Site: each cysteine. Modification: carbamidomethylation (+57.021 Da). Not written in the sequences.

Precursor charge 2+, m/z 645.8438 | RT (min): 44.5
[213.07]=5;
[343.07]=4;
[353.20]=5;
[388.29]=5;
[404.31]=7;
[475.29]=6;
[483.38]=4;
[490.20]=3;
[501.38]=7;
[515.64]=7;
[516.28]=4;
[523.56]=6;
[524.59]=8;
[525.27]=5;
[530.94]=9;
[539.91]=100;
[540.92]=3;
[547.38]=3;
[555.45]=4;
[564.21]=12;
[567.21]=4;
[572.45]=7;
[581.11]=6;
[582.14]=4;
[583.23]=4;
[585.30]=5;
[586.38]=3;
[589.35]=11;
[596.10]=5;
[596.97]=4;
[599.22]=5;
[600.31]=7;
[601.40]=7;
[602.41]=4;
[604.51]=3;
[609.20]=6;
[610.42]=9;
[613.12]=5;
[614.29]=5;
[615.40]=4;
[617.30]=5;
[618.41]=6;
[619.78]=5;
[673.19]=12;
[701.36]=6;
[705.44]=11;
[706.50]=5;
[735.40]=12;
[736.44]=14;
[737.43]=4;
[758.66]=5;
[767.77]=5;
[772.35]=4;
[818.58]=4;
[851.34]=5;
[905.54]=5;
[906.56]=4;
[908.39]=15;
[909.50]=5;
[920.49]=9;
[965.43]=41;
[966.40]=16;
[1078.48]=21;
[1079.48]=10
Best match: VIIGGDFNATQR
ID confidence: almost certain, 99%
Theoretical neutral mass: 1289.6728 Da; Intensity explained: 49%; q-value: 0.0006; Protein match: Eukaryotic translation initiation factor 3 subunit (TCDM_06133, V5BLM5); Location: 188-199; Precursor neutral mass: 1289.673 Da; Order not fixed by the main ion series: V1-I2, T10-R12
Ion assignments:
[213.07]=5 = ?;
[343.07]=4 = ?;
[353.20]=5 = ?;
[388.29]=5 = ?;
[404.31]=7 = y3;
[475.29]=6 = y4;
[483.38]=4 = ?;
[490.20]=3 = ?;
[501.38]=7 = ?;
[515.64]=7 = ?;
[516.28]=4 = ?;
[523.56]=6 = ?;
[524.59]=8 = ?;
[525.27]=5 = ?;
[530.94]=9 = y10-H2O 2+;
[539.91]=100 = y10 2+;
[540.92]=3 = ?;
[547.38]=3 = ?;
[555.45]=4 = b6;
[564.21]=12 = ?;
[567.21]=4 = ?;
[572.45]=7 = ?;
[581.11]=6 = ?;
[582.14]=4 = ?;
[583.23]=4 = ?;
[585.30]=5 = ?;
[586.38]=3 = ?;
[589.35]=11 = y5;
[596.10]=5 = ?;
[596.97]=4 = ?;
[599.22]=5 = ?;
[600.31]=7 = ?;
[601.40]=7 = ?;
[602.41]=4 = ?;
[604.51]=3 = ?;
[609.20]=6 = ?;
[610.42]=9 = ?;
[613.12]=5 = ?;
[614.29]=5 = ?;
[615.40]=4 = ?;
[617.30]=5 = ?;
[618.41]=6 = ?;
[619.78]=5 = ?;
[673.19]=12 = ?;
[701.36]=6 = ?;
[705.44]=11 = ?;
[706.50]=5 = ?;
[735.40]=12 = ?;
[736.44]=14 = y6;
[737.43]=4 = y6 iso1;
[758.66]=5 = ?;
[767.77]=5 = ?;
[772.35]=4 = ?;
[818.58]=4 = ?;
[851.34]=5 = y7;
[905.54]=5 = ?;
[906.56]=4 = ?;
[908.39]=15 = y8;
[909.50]=5 = y8 iso1;
[920.49]=9 = ?;
[965.43]=41 = y9;
[966.40]=16 = y9 iso1;
[1078.48]=21 = y10;
[1079.48]=10 = y10 iso1

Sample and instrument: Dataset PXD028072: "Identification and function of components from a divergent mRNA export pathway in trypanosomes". The origin of the sample is Trypanosoma cruzi Dm28c. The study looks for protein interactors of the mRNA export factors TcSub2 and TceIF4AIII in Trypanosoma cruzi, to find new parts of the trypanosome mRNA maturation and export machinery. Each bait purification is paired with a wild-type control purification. Conditions of this sample: strain: Dm28c; treatment: pull-down bait TcSub2. Enzyme used for proteolysis: trypsin. MS/MS acquired on LTQ Orbitrap XL ETD. Fragments were measured at unit resolution, so match them within 0.5 m/z.